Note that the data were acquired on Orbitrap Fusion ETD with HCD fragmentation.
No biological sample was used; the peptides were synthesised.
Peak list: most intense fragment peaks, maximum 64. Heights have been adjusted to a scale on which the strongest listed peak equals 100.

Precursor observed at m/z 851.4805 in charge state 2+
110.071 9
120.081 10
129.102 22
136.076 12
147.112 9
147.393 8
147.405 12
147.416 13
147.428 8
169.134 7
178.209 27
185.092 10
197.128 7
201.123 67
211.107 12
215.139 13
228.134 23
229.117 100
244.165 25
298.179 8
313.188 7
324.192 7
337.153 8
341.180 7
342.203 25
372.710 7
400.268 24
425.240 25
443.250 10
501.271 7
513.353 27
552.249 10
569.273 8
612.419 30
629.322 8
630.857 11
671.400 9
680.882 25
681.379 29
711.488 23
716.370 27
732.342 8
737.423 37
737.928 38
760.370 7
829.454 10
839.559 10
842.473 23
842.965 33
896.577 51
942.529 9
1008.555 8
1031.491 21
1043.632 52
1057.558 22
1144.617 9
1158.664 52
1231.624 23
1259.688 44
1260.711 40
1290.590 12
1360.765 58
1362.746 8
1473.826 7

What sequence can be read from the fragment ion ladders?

Since the precursor at m/z 851.4805 has charge 2+, its neutral mass is 1700.946 Da.

y ladder (C-terminus first), start = water + proton (19.018):
y1 147.112: +128.094 = K
y2 244.165: +97.053 = P
y3 400.268: +156.103 = R
y4 513.353: +113.085 = L/I
y5 612.419: +99.066 = V
y6 711.488: +99.069 = V
y7 839.559: +128.071 = Q
y8 896.577: +57.018 = G
y9 1043.632: +147.055 = F
y10 1158.664: +115.032 = D
y12 1360.765: +202.101 = maybe T + T
Delta (MH+ - last y): 341.19 = a gap (residues unknown)

b series, N-terminal end first, starting from the mass of a proton (1.007):
b2 229.117: +228.110 = a gap (could be D + L/I, or E + V, or M + P, in either order)
b3 342.203: +113.086 = L/I
b4 443.250: +101.047 = T

Between the cleavages of b 443.250 and y 1158.664, by the precursor mass: 101.05 = T

Combined: <228.110>LTTDFGQVVLRPK. These steps give only the mass of each gap. L is written for L/I.

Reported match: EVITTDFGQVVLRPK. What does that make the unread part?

228.110: EV, 228.111 by calculation
Whole peptide: calculated 1700.946 Da, measured 1700.946.

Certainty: 0.99
Fragment assignments:
b2: 229.117
a2: 201.123
y12: 1360.765
y10: 1158.664
y9: 1043.632
y8: 896.577
y11: 1259.688
y11 iso1: 1260.711
y13²⁺ iso1: 737.928
y13²⁺: 737.423
prec-NH3²⁺: 842.965
y5: 612.419
y12²⁺ iso1: 681.379
y4: 513.353
b3: 342.203
y12²⁺: 680.882
y2: 244.165
b4-H2O: 425.240
y3: 400.268
y6: 711.488
prec-H2O²⁺: 842.473
internal QV: 228.134
y1-H2O: 129.102
internal IT: 215.139
b2-H2O: 211.107
y7: 839.559
b4: 443.250
immonium F: 120.081
y1: 147.112
y13: 1473.826
internal IT-H2O: 197.128
b3-H2O: 324.192